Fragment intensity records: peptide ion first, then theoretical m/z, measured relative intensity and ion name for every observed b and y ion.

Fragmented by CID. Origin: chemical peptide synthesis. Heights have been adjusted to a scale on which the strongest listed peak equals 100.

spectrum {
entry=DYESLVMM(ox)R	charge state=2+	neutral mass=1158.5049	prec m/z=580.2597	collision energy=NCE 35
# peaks
175.12, 3.0 "y1+"
279.10, 10.0 "b2+"
322.15, 6.0 "y2+"
408.14, 9.0 "b3+"
441.21, 5.0 "y7++"
453.19, 31.0 "y3+"
495.17, 7.0 "b4+"
522.75, 2.0 "y8++"
552.26, 100.0 "y4+"
608.26, 11.0 "b5+"
665.35, 9.0 "y5+"
707.32, 18.0 "b6+"
752.38, 24.0 "y6+"
838.37, 4.0 "b7+"
881.42, 16.0 "y7+"
985.40, 4.0 "b8+"
}

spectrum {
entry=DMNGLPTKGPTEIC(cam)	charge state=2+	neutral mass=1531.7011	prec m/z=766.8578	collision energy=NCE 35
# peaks
292.13, 6.0 "y2+"
418.14, 4.0 "b4+"
421.18, 2.0 "y3+"
429.21, 2.0 "b8++"
531.22, 19.0 "b5+"
558.29, 1.0 "y10++"
586.80, 1.0 "y11++"
619.28, 4.0 "y5+"
621.30, 13.0 "b12++"
628.28, 1.0 "b6+"
643.82, 3.0 "y12++"
676.30, 10.0 "y6+"
677.84, 18.0 "b13++"
709.34, 8.0 "y13++"
729.32, 6.0 "b7+"
804.39, 4.0 "y7+"
857.42, 4.0 "b8+"
905.44, 2.0 "y8+"
914.44, 5.0 "b9+"
1002.49, 100.0 "y9+"
1011.49, 1.0 "b10+"
1112.54, 4.0 "b11+"
1115.58, 2.0 "y10+"
1172.60, 3.0 "y11+"
1241.58, 15.0 "b12+"
1354.67, 20.0 "b13+"
}

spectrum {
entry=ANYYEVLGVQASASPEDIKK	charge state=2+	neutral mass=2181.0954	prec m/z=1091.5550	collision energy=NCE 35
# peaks
349.15, 3.0 "b3+"
388.29, 8.0 "y3+"
503.32, 7.0 "y4+"
512.21, 3.0 "b4+"
523.28, 4.0 "y10++"
632.36, 3.0 "y5+"
636.84, 2.0 "y12++"
641.26, 10.0 "b5+"
665.35, 7.0 "y13++"
721.90, 1.0 "y14++"
729.41, 48.0 "y6+"
740.33, 19.0 "b6+"
771.43, 5.0 "y15++"
816.45, 52.0 "y7+"
835.95, 28.0 "y16++"
853.41, 12.0 "b7+"
887.48, 21.0 "y8+"
910.43, 18.0 "b8+"
917.48, 47.0 "y17++"
974.52, 47.0 "y9+"
999.01, 16.0 "y18++"
1009.50, 39.0 "b9+"
1018.50, 7.0 "b19++"
1045.55, 60.0 "y10+"
1056.04, 18.0 "y19++"
1137.56, 11.0 "b10+"
1173.61, 50.0 "y11+"
1208.59, 10.0 "b11+"
1272.68, 25.0 "y12+"
1295.63, 5.0 "b12+"
1329.70, 100.0 "y13+"
1366.66, 2.0 "b13+"
1442.78, 59.0 "y14+"
1453.70, 16.0 "b14+"
1541.85, 15.0 "y15+"
1670.90, 9.0 "y16+"
1679.79, 2.0 "b16+"
1794.82, 4.0 "b17+"
1907.90, 5.0 "b18+"
}

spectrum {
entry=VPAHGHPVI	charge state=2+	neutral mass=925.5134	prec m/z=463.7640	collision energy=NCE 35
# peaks
197.13, 9.0 "b2+"
268.17, 1.0 "b3+"
300.16, 1.0 "b6++"
328.22, 20.0 "y3+"
330.18, 1.0 "y6++"
348.68, 18.0 "b7++"
365.70, 4.0 "y7++"
398.22, 100.0 "b8++"
405.22, 6.0 "b4+"
414.23, 37.0 "y8++"
522.30, 4.0 "y5+"
599.30, 31.0 "b6+"
659.36, 4.0 "y6+"
696.36, 1.0 "b7+"
730.40, 6.0 "y7+"
827.45, 2.0 "y8+"
}

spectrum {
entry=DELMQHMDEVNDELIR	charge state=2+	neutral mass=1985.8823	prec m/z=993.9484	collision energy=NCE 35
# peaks
358.16, 10.0 "b3+"
401.29, 6.0 "y3+"
489.20, 4.0 "b4+"
494.26, 2.0 "y8++"
530.33, 32.0 "y4+"
617.26, 3.0 "b5+"
645.36, 7.0 "y5+"
685.82, 25.0 "y11++"
749.85, 4.0 "y12++"
754.32, 26.0 "b6+"
759.40, 31.0 "y6+"
793.81, 2.0 "b13++"
815.37, 23.0 "y13++"
850.35, 1.0 "b14++"
858.47, 27.0 "y7+"
871.91, 41.0 "y14++"
885.36, 29.0 "b7+"
936.43, 48.0 "y15++"
987.51, 11.0 "y8+"
1000.39, 9.0 "b8+"
1102.54, 75.0 "y9+"
1129.43, 18.0 "b9+"
1228.50, 21.0 "b10+"
1233.58, 85.0 "y10+"
1342.54, 7.0 "b11+"
1370.64, 100.0 "y11+"
1457.57, 32.0 "b12+"
1498.70, 15.0 "y12+"
1586.61, 8.0 "b13+"
1629.74, 6.0 "y13+"
1699.69, 5.0 "b14+"
1812.78, 13.0 "b15+"
}

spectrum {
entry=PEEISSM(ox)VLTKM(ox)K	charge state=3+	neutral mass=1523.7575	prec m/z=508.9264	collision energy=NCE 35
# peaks
227.10, 14.3 "b2+"
294.15, 4.8 "y2+"
318.69, 2.4 "y5++"
356.15, 9.5 "b3+"
422.24, 4.8 "y3+"
441.74, 7.1 "y7++"
469.23, 7.1 "b4+"
485.26, 4.8 "y8++"
523.29, 14.3 "y4+"
528.78, 16.7 "y9++"
556.26, 4.8 "b5+"
585.32, 23.8 "y10++"
636.37, 19.0 "y5+"
643.29, 2.4 "b6+"
649.84, 100.0 "y11++"
714.36, 50.0 "y12++"
735.44, 9.5 "y6+"
790.33, 9.5 "b7+"
889.40, 7.1 "b8+"
}

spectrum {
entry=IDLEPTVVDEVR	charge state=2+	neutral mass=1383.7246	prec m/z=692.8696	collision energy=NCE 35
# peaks
229.12, 3.0 "b2+"
274.19, 1.0 "y2+"
342.20, 7.0 "b3+"
358.70, 1.0 "y6++"
403.23, 1.0 "y3+"
457.75, 10.0 "y8++"
471.24, 29.0 "b4+"
518.26, 6.0 "y4+"
522.27, 2.0 "y9++"
578.81, 4.0 "y10++"
617.33, 12.0 "y5+"
716.39, 2.0 "y6+"
768.41, 6.0 "b7+"
817.44, 2.0 "y7+"
867.48, 3.0 "b8+"
914.49, 100.0 "y8+"
1043.54, 8.0 "y9+"
1156.62, 4.0 "y10+"
}

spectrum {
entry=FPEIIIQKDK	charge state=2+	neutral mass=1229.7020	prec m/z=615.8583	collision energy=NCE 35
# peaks
245.13, 8.0 "b2+"
262.14, 4.0 "y2+"
316.19, 2.0 "y5++"
372.73, 2.0 "y6++"
374.17, 11.0 "b3+"
390.23, 7.0 "y3+"
429.28, 2.0 "y7++"
485.29, 12.0 "b8++"
487.26, 11.0 "b4+"
493.80, 11.0 "y8++"
518.29, 10.0 "y4+"
542.81, 100.0 "b9++"
600.34, 20.0 "b5+"
631.38, 24.0 "y5+"
713.42, 8.0 "b6+"
744.46, 37.0 "y6+"
841.48, 6.0 "b7+"
857.55, 25.0 "y7+"
969.58, 7.0 "b8+"
986.59, 24.0 "y8+"
1083.64, 4.0 "y9+"
1084.60, 12.0 "b9+"
}

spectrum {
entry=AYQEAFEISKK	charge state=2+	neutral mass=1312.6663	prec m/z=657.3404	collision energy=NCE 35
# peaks
235.11, 10.0 "b2+"
275.21, 5.0 "y2+"
362.24, 20.0 "y3+"
363.17, 15.0 "b3+"
411.74, 2.5 "y7++"
475.32, 27.5 "y4+"
492.21, 12.5 "b4+"
540.29, 87.5 "y9++"
563.25, 17.5 "b5+"
584.29, 7.5 "b10++"
604.37, 100.0 "y5+"
621.82, 55.0 "y10++"
710.31, 12.5 "b6+"
751.43, 67.5 "y6+"
822.47, 97.5 "y7+"
839.36, 22.5 "b7+"
951.51, 100.0 "y8+"
952.44, 50.0 "b8+"
1039.47, 7.5 "b9+"
1079.57, 45.0 "y9+"
1167.57, 5.0 "b10+"
}

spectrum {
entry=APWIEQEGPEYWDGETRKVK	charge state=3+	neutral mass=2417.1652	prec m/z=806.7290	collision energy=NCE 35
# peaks
355.18, 8.0 "b3+"
409.25, 7.0 "y7++"
466.76, 2.0 "y8++"
468.26, 6.0 "b4+"
559.80, 1.0 "y9++"
597.30, 5.0 "b5+"
631.42, 2.0 "y5+"
641.33, 6.0 "y10++"
725.36, 4.0 "b6+"
754.38, 10.0 "y12++"
782.89, 26.0 "y13++"
817.49, 10.0 "y7+"
847.41, 22.0 "y14++"
854.40, 8.0 "b7+"
911.43, 26.0 "b8+"
932.52, 3.0 "y8+"
975.96, 100.0 "y16++"
1032.51, 63.0 "y17++"
1087.00, 4.0 "b18++"
1118.60, 2.0 "y9+"
1125.54, 55.0 "y18++"
1136.54, 8.0 "b19++"
1137.52, 5.0 "b10+"
1174.07, 2.0 "y19++"
1281.66, 1.0 "y10+"
1300.58, 1.0 "b11+"
1601.69, 3.0 "b13+"
}